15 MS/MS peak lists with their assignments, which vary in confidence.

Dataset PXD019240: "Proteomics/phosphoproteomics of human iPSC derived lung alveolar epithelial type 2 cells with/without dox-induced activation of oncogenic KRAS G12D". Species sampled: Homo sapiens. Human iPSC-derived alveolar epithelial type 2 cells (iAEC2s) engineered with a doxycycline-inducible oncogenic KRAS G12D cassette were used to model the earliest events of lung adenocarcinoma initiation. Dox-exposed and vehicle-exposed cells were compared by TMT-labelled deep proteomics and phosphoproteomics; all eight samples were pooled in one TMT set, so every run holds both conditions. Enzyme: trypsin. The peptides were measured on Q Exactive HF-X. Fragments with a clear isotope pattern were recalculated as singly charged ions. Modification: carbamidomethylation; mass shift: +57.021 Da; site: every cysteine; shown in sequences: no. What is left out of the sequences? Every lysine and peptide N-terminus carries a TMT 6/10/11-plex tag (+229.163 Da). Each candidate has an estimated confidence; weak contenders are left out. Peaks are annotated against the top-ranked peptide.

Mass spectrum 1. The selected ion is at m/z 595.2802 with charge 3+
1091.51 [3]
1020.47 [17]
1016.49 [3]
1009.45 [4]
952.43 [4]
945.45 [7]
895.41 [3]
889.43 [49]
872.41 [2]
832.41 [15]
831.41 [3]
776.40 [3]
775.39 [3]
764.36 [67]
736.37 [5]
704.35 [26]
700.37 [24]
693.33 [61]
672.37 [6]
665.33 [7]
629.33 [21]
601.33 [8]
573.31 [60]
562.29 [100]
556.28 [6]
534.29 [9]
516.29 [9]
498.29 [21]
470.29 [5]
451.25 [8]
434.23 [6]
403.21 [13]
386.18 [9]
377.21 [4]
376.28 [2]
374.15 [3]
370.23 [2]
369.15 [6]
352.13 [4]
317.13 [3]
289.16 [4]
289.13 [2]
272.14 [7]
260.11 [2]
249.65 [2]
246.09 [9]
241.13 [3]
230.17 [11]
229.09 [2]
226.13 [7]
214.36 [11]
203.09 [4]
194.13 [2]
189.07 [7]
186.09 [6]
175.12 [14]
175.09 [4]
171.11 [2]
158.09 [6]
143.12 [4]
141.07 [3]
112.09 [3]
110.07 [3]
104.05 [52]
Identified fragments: 562.29 (b3), 764.36 (b5), 693.33 (b4), 573.31 (y5), 104.05 (imm. M), 889.43 (y9), 704.35 (y6), 700.37 (b5-CH4SO), 498.29 (b3-CH4SO), 629.33 (b4-CH4SO), 1020.47 (y10), 832.41 (y8), 175.12 (y1), 403.21 (y3), 230.17 (cleaved tag), 516.29 (y4), 534.29 (a3), 246.09 (internal-MGG), 386.18 (y3-NH3), 272.14 (y2-NH3), 189.07 (internal-MG), 665.33 (a4), 945.45 (b8-CH4SO), 186.09 (internal-GQ), 434.23 (b2), 556.28 (y5-NH3), 158.09 (y1-NH3), 736.37 (a5), 175.09 (internal-MA-CO), 1009.45 (b8), 952.43 (b7), 289.16 (y2), 143.12 (internal-GI-CO), 377.21 (b1), 203.09 (internal-MA), 831.41 (b6-CH4SO), 112.09 (imm. R-NH3), 895.41 (b6), 775.39 (y7), 317.13 (internal-GQM), 1091.51 (y11), 1016.49 (b9-CH4SO), 260.11 (internal-QM), 872.41 (y9-NH3), 171.11 (internal-GI), 229.09 (internal-NN), 370.23 (b2-CH4SO)
Candidate: M(ox)GQMAMGGAMGINNR, probability 0.99
Modifications: oxidation on M1 | Protein match: Non-POU domain-containing octamer-binding protein (NONO, Q15233)

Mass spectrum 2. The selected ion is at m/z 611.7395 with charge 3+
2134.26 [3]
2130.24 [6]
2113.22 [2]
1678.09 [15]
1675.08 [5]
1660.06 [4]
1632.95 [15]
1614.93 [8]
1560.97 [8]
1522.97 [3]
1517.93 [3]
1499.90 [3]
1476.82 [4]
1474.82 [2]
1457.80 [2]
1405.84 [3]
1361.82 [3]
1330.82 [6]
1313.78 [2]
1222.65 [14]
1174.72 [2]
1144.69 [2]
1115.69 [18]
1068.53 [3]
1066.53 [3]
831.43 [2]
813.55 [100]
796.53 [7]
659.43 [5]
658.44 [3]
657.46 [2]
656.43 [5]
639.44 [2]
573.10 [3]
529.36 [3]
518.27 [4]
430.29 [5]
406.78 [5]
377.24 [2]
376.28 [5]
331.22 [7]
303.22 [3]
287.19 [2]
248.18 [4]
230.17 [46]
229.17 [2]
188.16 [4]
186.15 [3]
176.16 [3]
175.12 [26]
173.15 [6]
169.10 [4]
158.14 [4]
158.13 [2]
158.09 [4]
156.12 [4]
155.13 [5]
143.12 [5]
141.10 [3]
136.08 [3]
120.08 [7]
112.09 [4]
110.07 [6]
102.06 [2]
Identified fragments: 230.17 (cleaved tag), 175.12 (y1), 120.08 (imm. F), 112.09 (imm. R-NH3), 158.09 (y1-NH3), 377.24 (b1)
Candidate: FLIGKGGGKIR, probability 0.60; or none of these, probability 0.40

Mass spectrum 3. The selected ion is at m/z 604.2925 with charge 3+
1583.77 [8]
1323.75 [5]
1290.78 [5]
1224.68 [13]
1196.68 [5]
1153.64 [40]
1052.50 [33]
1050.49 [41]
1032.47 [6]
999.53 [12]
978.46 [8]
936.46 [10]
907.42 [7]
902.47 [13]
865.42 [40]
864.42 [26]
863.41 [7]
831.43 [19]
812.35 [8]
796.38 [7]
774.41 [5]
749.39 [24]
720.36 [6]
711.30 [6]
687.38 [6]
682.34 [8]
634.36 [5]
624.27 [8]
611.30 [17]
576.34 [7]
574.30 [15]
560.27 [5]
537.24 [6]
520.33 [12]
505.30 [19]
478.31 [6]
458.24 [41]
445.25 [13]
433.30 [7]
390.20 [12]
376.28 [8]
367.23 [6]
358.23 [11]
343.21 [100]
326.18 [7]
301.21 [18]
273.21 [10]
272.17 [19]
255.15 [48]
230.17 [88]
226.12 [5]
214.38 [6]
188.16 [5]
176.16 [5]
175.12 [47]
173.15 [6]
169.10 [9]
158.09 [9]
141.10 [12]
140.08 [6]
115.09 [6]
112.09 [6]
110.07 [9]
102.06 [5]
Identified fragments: 230.17 (cleaved tag), 175.12 (y1), 831.43 (y8), 574.30 (y5), 902.47 (y9), 445.25 (y4), 390.20 (b1), 999.53 (y10), 158.09 (y1-NH3), 812.35 (b5), 624.27 (b3), 112.09 (imm. R-NH3), 711.30 (b4), 537.24 (b2), 687.38 (y6), 102.06 (imm. E), 560.27 (b3-CH4SO), 774.41 (y7)
Candidate: CM(ox)SSTPAGSIEAQAR, probability 0.99
Modifications: oxidation on M2 | Protein match: Inactive tyrosine-protein kinase 7 (PTK7, Q13308)

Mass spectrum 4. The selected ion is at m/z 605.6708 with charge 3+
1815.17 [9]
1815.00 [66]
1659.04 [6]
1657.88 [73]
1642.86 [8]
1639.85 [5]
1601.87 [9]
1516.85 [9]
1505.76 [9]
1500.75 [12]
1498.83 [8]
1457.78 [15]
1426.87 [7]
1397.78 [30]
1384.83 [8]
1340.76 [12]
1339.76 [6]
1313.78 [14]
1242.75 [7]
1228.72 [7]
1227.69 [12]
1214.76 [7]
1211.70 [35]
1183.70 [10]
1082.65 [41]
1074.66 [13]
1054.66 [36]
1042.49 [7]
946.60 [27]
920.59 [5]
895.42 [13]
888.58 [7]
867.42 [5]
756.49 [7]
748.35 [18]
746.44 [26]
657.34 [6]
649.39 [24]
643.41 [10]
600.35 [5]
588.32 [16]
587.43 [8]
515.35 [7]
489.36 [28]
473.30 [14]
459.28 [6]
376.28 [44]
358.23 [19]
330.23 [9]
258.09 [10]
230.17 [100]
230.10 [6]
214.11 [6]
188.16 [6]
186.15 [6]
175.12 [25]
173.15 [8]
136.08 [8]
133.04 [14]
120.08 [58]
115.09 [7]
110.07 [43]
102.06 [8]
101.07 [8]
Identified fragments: 230.17 (cleaved tag), 1815.00 (parent), 120.08 (imm. F), 175.12 (y1), 358.23 (b1), 748.35 (b4), 588.32 (b3), 1457.78 (y9), 133.04 (imm. C(cam)), 895.42 (b5), 1227.69 (y7), 643.41 (y3-NH3), 330.23 (a1), 101.07 (imm. Q), 102.06 (imm. E), 515.35 (y2-NH3), 1042.49 (b6), 756.49 (y4-NH3), 459.28 (b2), 920.59 (y5), 867.42 (a5)
Candidate: QTECFFLQKR, probability 0.99
Modifications: only the fixed ones | Protein match: Mediator of RNA polymerase II transcription subunit 28 (MED28, Q9H204)

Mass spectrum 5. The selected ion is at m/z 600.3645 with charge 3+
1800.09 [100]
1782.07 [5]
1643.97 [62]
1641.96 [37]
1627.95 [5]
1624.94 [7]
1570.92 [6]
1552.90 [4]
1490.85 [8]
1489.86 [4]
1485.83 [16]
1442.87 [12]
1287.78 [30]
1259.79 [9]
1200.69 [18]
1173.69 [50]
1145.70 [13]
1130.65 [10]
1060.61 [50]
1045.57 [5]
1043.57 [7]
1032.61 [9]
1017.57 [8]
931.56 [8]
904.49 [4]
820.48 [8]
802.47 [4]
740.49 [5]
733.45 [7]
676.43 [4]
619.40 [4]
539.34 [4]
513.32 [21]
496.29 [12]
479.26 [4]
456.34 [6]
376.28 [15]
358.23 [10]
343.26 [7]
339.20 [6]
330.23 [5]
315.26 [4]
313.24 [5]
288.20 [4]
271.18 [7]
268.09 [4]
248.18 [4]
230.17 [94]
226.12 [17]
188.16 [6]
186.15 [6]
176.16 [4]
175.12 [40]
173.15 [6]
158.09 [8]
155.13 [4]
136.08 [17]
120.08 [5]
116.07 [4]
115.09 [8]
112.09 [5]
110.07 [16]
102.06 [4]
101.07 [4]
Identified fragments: 230.17 (cleaved tag), 1173.69 (b6), 1060.61 (b5), 175.12 (y1), 513.32 (y4), 1145.70 (a6), 496.29 (y4-NH3), 358.23 (b1), 1032.61 (a5), 158.09 (y1-NH3), 931.56 (b4), 271.18 (y2-NH3), 339.20 (internal-IPQ), 330.23 (a1), 112.09 (imm. R-NH3), 102.06 (imm. E), 288.20 (y2), 101.07 (imm. Q)
Candidate: QSKEELIPQLR, probability 0.99
Modifications: only the fixed ones | Protein match: Ubiquitin carboxyl-terminal hydrolase 47 (USP47, Q96K76)

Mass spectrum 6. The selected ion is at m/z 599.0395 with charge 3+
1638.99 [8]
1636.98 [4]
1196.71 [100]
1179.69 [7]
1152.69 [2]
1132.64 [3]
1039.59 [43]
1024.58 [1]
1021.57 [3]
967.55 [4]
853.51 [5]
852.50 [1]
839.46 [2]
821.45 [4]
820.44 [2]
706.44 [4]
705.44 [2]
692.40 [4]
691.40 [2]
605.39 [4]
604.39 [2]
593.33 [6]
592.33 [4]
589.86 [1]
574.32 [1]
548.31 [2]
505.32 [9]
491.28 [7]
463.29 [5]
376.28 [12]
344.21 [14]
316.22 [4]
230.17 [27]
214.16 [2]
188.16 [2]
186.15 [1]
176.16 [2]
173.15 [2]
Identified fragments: 230.17 (cleaved tag), 344.21 (b2), 376.28 (y1), 316.22 (a2)
Candidate: GGQTASFALKK, probability 0.60; or AAYRKELEK, probability 0.20; or none of these, probability 0.20

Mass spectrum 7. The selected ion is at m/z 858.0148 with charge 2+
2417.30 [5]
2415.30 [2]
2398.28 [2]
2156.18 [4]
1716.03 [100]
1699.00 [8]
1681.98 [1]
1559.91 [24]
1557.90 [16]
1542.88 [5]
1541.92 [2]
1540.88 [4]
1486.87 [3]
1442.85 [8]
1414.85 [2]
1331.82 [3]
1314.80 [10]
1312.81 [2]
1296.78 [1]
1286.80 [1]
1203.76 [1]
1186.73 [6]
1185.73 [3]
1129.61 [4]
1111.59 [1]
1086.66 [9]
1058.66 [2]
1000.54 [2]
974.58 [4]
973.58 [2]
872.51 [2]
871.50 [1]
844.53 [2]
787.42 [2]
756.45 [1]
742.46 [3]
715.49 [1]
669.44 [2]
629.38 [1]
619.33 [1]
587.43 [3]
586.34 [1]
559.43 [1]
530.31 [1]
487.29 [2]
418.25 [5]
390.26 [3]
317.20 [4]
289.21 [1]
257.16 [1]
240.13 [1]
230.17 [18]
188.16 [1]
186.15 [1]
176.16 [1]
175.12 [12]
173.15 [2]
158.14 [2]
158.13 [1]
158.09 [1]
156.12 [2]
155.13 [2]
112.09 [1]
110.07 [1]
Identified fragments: 230.17 (cleaved tag), 175.12 (y1), 1086.66 (b5), 742.46 (y6), 587.43 (b1), 1185.73 (b6), 844.53 (b3), 1058.66 (a5), 1000.54 (y8), 973.58 (b4), 559.43 (a1), 629.38 (y5), 158.09 (y1-NH3), 257.16 (y2-NH3), 715.49 (b2), 530.31 (y4), 1111.59 (y9-NH3), 112.09 (imm. R-NH3), 871.50 (y7)
Candidate: KQEELVQQVR, probability 0.90
Modifications: only the fixed ones | Protein match: Methyl-CpG-binding domain protein 3 (MBD3, O95983)

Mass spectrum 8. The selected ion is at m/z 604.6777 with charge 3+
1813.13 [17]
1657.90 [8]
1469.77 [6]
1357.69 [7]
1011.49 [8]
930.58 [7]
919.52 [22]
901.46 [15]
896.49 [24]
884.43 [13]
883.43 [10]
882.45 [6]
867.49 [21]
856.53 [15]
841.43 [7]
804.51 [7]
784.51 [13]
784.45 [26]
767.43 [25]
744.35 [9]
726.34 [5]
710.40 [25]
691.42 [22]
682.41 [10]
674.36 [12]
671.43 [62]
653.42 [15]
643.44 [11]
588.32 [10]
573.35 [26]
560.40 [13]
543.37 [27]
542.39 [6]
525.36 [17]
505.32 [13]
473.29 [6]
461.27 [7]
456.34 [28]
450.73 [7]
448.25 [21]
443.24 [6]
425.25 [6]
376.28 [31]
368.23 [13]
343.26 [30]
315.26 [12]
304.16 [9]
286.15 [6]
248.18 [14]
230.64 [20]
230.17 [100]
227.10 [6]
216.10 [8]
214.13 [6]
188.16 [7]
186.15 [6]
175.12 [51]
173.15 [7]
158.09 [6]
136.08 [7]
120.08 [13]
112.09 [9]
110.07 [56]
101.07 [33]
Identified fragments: 230.17 (cleaved tag), 671.43 (b4), 175.12 (y1), 101.07 (imm. Q), 343.26 (b1), 456.34 (b2), 543.37 (b3), 230.64 (y3 2+), 525.36 (b3-H2O), 653.42 (b4-H2O), 784.51 (b5), 674.36 (y5), 315.26 (a1), 643.44 (a4), 883.43 (y7-NH3), 112.09 (imm. R-NH3), 304.16 (y2), 1011.49 (y8-NH3), 450.73 (y7 2+), 286.15 (y2-H2O), 158.09 (y1-NH3), 882.45 (y7-H2O), 443.24 (y3-NH3), 1469.77 (y12), 726.34 (internal-PEVDRE)
Candidate: LISQIQPEVDRER, probability 0.99
Modifications: only the fixed ones | Protein match: Lymphoid-specific helicase (HELLS, Q9NRZ9)

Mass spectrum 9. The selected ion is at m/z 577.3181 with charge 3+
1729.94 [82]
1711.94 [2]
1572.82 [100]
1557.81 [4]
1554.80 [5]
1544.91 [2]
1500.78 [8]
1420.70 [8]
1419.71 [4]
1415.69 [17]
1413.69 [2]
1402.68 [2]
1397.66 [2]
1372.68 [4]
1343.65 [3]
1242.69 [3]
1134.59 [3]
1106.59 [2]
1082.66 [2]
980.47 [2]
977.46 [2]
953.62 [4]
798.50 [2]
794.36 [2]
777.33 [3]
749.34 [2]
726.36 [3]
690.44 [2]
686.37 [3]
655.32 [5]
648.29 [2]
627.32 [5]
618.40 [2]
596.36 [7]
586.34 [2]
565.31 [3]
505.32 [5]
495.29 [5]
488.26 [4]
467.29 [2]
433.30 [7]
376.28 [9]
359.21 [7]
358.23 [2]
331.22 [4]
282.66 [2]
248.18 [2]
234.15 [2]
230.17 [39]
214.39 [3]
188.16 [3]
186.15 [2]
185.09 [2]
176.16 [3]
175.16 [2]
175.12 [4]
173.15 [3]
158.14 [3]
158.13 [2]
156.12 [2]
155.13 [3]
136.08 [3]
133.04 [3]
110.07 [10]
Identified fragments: 1729.94 (parent), 230.17 (cleaved tag), 376.28 (y1), 433.30 (y2), 359.21 (b1), 596.36 (y3), 953.62 (y4), 488.26 (b2), 331.22 (a1), 1134.59 (b5), 1242.69 (y6), 777.33 (b4), 133.04 (imm. C(cam)), 686.37 (y7 2+), 136.08 (imm. Y), 749.34 (a4), 648.29 (b3), 1106.59 (a5), 1082.66 (y5)
Candidate: EECEKYGK, probability 0.90
Modifications: only the fixed ones | Protein match: Splicing factor 45 (RBM17, Q96I25)

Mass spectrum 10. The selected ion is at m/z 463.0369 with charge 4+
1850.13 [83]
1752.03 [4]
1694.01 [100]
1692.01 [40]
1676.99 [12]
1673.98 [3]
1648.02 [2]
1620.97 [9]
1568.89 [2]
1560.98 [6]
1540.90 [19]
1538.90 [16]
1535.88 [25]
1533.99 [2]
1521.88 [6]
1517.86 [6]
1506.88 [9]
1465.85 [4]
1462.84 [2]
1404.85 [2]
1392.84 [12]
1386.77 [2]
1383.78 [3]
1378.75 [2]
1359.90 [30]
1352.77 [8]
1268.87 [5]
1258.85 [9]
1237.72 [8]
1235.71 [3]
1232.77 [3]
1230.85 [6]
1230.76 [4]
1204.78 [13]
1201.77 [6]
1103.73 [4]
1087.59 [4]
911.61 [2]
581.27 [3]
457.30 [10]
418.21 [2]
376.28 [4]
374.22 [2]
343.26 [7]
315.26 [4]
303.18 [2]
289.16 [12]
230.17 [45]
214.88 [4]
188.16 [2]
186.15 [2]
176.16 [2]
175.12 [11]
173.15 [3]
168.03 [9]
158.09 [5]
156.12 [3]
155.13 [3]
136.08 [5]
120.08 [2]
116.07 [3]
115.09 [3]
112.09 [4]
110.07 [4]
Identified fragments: 230.17 (cleaved tag), 289.16 (y3), 1392.84 (y8), 175.12 (y1), 457.30 (b2), 1506.88 (y9), 343.26 (b1), 1560.98 (b7), 158.09 (y1-NH3), 1268.87 (b5), 136.08 (imm. Y), 315.26 (a1), 112.09 (imm. R-NH3), 581.27 (y5), 911.61 (b4), 418.21 (y4)
Candidate: LNPKKYEGGR, probability 0.90
Modifications: only the fixed ones | Protein match: Protein disulfide-isomerase A3 (PDIA3, P30101)

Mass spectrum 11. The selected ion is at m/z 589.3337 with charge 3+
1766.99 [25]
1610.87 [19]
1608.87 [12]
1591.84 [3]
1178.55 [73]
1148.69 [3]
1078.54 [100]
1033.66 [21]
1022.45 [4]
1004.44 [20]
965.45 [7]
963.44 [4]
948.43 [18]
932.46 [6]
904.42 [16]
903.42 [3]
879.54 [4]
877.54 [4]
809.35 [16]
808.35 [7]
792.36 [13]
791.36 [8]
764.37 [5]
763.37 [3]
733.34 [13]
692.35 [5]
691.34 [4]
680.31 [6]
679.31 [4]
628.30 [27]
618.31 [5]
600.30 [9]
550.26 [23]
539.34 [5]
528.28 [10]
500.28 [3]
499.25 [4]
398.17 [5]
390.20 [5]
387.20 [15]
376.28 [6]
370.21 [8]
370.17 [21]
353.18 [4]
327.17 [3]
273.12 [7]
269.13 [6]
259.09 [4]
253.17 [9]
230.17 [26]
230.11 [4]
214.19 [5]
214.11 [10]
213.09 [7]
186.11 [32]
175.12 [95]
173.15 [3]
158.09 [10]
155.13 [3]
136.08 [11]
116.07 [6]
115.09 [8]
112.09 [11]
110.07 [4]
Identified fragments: 230.17 (cleaved tag), 1033.66 (y4), 733.34 (b4), 136.08 (imm. Y), 600.30 (b3-H2O), 376.28 (y1), 539.34 (y2), 618.31 (b3), 390.20 (b1), 110.07 (imm. H), 1148.69 (y5)
Candidate: CLDDHKYK, probability 0.90
Modifications: only the fixed ones | Protein match: 26S proteasome non-ATPase regulatory subunit 1 (PSMD1, Q99460)

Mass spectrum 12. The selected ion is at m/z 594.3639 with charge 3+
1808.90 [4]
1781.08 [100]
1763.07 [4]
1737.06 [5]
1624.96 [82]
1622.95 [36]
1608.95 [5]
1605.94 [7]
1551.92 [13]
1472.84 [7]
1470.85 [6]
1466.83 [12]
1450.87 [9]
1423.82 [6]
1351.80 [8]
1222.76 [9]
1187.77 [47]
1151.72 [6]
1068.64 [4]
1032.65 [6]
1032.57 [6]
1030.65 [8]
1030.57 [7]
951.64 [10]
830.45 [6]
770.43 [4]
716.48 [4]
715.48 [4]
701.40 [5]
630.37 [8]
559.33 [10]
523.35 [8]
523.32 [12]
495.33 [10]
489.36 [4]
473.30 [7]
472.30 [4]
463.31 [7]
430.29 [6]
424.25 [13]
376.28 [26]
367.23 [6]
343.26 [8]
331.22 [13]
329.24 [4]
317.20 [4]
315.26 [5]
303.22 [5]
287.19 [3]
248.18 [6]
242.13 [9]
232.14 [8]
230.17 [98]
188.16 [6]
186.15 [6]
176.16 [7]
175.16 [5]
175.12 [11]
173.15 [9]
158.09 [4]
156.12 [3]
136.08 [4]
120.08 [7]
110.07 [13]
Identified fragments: 1781.08 (parent), 230.17 (cleaved tag), 376.28 (y1), 331.22 (b1), 951.64 (y4), 559.33 (b3), 1222.76 (y7), 1450.87 (y9), 523.35 (y2), 1351.80 (y8), 630.37 (b4), 120.08 (imm. F), 430.29 (b2), 1151.72 (y6), 830.45 (b6), 701.40 (b5), 303.22 (a1)
Candidate: TVEAAEKAFK, probability 0.99
Modifications: only the fixed ones | Protein match: Ribosome quality control complex subunit NEMF (NEMF, O60524)

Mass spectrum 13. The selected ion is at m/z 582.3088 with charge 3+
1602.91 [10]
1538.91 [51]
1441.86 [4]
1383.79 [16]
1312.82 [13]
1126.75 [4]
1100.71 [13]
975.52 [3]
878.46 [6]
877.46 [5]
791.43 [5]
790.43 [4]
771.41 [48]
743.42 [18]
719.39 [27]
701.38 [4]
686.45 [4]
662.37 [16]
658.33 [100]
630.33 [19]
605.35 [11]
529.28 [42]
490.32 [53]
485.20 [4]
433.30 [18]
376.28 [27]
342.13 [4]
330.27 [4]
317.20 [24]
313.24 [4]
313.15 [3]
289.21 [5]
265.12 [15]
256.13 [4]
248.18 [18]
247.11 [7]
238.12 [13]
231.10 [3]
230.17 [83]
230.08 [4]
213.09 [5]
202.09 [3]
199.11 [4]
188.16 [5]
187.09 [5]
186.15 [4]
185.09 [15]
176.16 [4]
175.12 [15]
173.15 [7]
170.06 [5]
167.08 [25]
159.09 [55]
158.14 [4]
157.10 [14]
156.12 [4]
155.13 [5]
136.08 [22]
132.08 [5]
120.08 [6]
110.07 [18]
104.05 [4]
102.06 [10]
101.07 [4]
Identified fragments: 658.33 (b4), 230.17 (cleaved tag), 490.32 (y3), 771.41 (b5), 529.28 (b3), 719.39 (y6), 376.28 (y1), 317.20 (b1), 630.33 (a4), 743.42 (a5), 433.30 (y2), 662.37 (y5), 238.12 (internal-PSA-H2O), 605.35 (y4), 102.06 (imm. E), 877.46 (y8), 289.21 (a1), 790.43 (y7), 256.13 (internal-PSA), 342.13 (internal-PDE), 230.08 (internal-GGD), 485.20 (internal-PSAGGD), 701.38 (y6-H2O), 313.15 (internal-PSAG)
Candidate: SPDELPSAGGDGGK, probability 0.99
Modifications: only the fixed ones | Protein match: Protein diaphanous homolog 1 (DIAPH1, O60610)

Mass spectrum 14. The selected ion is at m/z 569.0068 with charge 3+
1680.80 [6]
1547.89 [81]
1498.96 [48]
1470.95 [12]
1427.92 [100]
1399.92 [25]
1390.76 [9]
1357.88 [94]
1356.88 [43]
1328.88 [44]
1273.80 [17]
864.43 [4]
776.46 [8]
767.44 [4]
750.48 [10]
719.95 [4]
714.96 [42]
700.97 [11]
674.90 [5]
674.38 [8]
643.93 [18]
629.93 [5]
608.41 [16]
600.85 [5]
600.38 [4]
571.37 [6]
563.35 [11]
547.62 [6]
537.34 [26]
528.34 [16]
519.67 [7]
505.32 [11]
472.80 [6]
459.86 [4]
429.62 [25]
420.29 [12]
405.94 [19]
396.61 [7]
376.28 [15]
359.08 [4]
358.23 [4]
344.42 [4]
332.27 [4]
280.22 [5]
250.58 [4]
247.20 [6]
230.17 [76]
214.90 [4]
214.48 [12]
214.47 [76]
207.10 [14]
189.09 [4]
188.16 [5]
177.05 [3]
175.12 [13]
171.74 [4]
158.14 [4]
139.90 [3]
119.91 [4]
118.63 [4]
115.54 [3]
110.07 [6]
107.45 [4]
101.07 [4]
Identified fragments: 230.17 (cleaved tag), 376.28 (y1), 505.32 (y2), 600.85 (b8 2+), 358.23 (b1), 101.07 (imm. Q)
Candidate: QFLSLRPEEK, probability 0.90
Modifications: only the fixed ones | Protein match: ATP-dependent DNA helicase Q4 (RECQL4, O94761)

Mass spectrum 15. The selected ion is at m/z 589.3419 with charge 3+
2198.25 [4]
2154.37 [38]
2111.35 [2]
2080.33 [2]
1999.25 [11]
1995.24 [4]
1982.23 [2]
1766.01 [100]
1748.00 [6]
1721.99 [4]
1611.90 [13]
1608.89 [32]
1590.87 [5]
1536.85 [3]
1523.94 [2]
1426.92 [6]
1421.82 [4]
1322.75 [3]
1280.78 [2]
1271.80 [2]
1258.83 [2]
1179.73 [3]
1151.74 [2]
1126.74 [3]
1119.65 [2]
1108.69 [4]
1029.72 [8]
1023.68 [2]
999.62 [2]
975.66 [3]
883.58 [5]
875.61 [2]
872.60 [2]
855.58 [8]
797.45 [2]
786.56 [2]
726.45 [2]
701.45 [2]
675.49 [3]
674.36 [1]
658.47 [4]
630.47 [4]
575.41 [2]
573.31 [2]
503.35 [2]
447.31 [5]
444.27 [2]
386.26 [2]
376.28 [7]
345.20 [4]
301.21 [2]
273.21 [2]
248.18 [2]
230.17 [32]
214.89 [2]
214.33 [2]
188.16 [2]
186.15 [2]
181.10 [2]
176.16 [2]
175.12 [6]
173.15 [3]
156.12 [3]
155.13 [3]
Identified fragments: 1766.01 (parent), 230.17 (cleaved tag), 175.12 (y1), 1421.82 (y11), 345.20 (b1), 1322.75 (y10), 701.45 (y4-NH3), 573.31 (b3), 444.27 (b2), 674.36 (b4)
Candidate: DVETTSSVSVKR, probability 0.90
Modifications: only the fixed ones | Protein match: BRCA1-A complex subunit RAP80 (UIMC1, Q96RL1)